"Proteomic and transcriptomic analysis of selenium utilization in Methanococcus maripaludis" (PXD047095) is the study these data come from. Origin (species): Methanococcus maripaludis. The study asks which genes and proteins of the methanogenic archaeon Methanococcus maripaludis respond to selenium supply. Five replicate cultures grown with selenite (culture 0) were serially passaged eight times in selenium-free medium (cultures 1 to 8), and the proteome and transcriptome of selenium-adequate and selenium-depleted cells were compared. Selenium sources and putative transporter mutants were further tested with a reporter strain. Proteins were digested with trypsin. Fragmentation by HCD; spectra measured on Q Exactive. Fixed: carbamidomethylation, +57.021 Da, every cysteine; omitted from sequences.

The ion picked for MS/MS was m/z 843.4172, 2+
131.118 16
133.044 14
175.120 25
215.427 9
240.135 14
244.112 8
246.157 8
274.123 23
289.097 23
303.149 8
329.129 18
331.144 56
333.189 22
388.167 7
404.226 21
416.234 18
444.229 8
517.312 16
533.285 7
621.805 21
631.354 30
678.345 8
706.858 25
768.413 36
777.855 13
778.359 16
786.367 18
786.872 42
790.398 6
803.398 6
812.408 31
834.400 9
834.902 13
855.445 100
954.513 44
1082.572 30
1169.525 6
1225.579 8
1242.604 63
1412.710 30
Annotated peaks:
| m/z | ion |
|---|---|
| 133.044 | Imm-C(cam) |
| 175.120 | y1 |
| 246.157 | y2 |
| 274.123 | b2 |
| 289.097 | CQ internal |
| 303.149 | a3 |
| 331.144 | b3 |
| 333.189 | y3 |
| 388.167 | CQV internal |
| 404.226 | y4 |
| 416.234 | a4 |
| 444.229 | b4 |
| 517.312 | y5 |
| 621.805 | y11++ |
| 631.354 | y6 |
| 678.345 | y12++ |
| 706.858 | y13++ |
| 768.413 | y7 |
| 778.359 | y14-NH3++ |
| 786.872 | y14++ |
| 834.902 | precursor-NH3++ |
| 855.445 | y8 |
| 954.513 | y9 |
| 1082.572 | y10 |
| 1169.525 | b10 |
| 1225.579 | y11-NH3 |
| 1242.604 | y11 |
| 1412.710 | y13 |
Sequence: ICGICQVSHNLASAR
Confidence: near certain, 99%
Runners-up: none
Modifications: only the fixed ones; Precursor mass error: +3.6 ppm; Backbone bonds with an ion: 14 of 14; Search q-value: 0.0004